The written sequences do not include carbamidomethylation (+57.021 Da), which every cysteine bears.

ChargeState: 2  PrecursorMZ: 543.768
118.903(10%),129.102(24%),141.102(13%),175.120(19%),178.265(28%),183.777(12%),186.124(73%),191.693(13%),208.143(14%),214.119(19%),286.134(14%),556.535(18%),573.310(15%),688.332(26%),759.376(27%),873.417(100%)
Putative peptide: NVNADQVGNR (high, 99%)
Modifications: none
Calculated mass: 1085.5214 Da
Explained intensity: 66%
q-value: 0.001
Neutral mass: 1085.521 Da
Fragment annotation: {"y1": 175.120, "a2": 186.124, "b2": 214.119, "y5": 573.310, "y6": 688.332, "y7": 759.376, "y8": 873.417}

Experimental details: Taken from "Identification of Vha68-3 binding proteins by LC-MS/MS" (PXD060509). In terms of species, the sample is from Drosophila melanogaster. Sample conditions: strain: S2 cell line; material: cells; extract: anti-HA immunoprecipitate, in-gel digest. Proteins were proteolysed with trypsin. MS used: Orbitrap Fusion Lumos. Processing: isotope clusters collapsed and converted to charge 1; other peaks left as measured.